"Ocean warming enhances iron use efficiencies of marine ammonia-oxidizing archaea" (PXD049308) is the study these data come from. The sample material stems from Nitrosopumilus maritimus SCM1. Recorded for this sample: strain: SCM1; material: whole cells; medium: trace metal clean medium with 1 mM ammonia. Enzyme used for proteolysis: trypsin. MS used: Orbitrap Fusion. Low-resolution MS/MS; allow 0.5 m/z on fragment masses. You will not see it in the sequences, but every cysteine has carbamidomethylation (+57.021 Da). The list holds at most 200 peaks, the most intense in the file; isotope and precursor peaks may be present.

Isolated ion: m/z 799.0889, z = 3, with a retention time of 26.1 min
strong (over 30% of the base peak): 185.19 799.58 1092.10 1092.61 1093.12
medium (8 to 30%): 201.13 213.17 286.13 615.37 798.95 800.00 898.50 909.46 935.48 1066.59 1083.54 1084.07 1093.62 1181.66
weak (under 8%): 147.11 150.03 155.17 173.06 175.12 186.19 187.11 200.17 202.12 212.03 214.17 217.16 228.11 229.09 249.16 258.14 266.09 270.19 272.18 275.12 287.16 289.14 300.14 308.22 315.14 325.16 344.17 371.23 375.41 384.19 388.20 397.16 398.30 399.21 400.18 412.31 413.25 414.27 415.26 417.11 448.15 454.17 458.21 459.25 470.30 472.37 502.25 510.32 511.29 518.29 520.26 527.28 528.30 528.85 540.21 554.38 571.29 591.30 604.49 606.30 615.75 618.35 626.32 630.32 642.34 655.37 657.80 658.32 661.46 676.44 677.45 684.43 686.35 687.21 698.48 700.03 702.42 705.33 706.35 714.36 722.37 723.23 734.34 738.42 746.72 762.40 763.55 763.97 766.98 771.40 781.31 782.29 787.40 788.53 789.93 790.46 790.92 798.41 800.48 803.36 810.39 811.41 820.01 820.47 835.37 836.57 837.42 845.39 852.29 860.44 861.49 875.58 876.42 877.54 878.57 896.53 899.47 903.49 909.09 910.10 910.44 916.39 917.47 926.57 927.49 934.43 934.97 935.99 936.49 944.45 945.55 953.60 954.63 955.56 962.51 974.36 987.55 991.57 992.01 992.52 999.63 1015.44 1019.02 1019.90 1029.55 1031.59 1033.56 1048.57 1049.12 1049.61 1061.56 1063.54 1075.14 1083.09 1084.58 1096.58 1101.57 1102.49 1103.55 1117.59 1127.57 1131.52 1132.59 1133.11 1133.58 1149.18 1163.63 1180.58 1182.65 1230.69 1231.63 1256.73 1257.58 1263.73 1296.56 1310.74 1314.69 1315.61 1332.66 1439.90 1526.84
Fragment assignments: 147.11 = y1, 275.12 = y2, 412.31 = y3, 738.42 = y6, 896.53 = y8, 953.60 = y9, 1066.59 = y10, 1181.66 = y11, 591.30 = y11 2+, 820.01 = y15 2+, 934.97 = y17 2+, 991.57 = y18 2+, 1092.10 = y20 2+, 213.17 = b2, 300.14 = b3, 527.28 = b5, 642.34 = b6, 992.52 = b19 2+, 258.14 = y2-NH3, 1049.61 = y10-NH3, 510.32 = b5-NH3, 185.19 = a2, 272.18 = a3, 1083.54 = y20-NH3 2+ or y20-H2O 2+, 1182.65 = y11 isotope
Rank 1: VISNIDDLSEKDLGSANLVHQK
Confidence: 0.90
Mods: none
Elemental formula: C102H171N29O37
Error: +2.4 ppm
Share of listed intensity explained: 19%
Neutral mass: 2394.245 Da